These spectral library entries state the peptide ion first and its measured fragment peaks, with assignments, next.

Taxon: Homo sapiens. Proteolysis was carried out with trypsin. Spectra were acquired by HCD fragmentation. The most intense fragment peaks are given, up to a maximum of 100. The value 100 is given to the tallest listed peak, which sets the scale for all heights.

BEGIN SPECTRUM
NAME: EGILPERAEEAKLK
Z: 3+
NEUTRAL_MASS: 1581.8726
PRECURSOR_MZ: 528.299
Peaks
'101.071','2'
'102.055','3' <a(1)>
'110.072','2'
'120.081','3'
'129.066','1'
'129.103','21' <y(1)-H2O>
'130.087','5' <y(1)-NH3>
'133.043','2'
'136.076','2'
'143.118','2'
'147.113','10' <y(1)>
'169.061','4' <b(2)-H2O>
'175.119','3'
'187.072','8' <b(2)>
'199.181','1'
'200.140','2' <int AK>
'242.186','2' <y(2)-H2O>
'254.150','8'
'260.197','9' <y(2)>
'272.161','1' <a(3)>
'275.171','2'
'282.145','4' <b(3)-H2O>
'300.156','6' <b(3)>
'367.234','3'
'383.705','1'
'384.884','3'
'388.255','1'
'390.888','12'
'428.584','1' <y(11)+++>
'437.244','1'
'456.233','5'
'459.330','2' <y(4)>
'465.754','2'
'466.916','3'
'472.780','2' <y(8)++>
'498.779','1'
'503.771','3'
'504.276','4'
'512.776','9'
'514.238','2'
'521.782','2'
'537.302','3' <y(9)++>
'539.795','2'
'567.817','1'
'568.308','2'
'569.317','3'
'576.823','9' <y(10)-H2O++>
'583.285','1' <int PERAE>
'585.828','100' <y(10)++>
'632.338','1'
'633.369','1' <y(11)-H2O++>
'633.868','1' <y(11)-H2O++ isotope>
'642.370','18' <y(11)++>
'684.343','1'
'687.382','1'
'691.363','1'
'698.912','2' <y(12)++>
'699.414','2' <y(12)++ isotope>
'699.866','2'
'712.333','4'
'727.424','3' <y(13)++>
'727.925','3' <y(13)++ isotope>
'783.363','3'
'800.390','2'
'911.459','8'
'930.501','3'
'1024.543','4'
END SPECTRUM
Reliability: near certain, 99%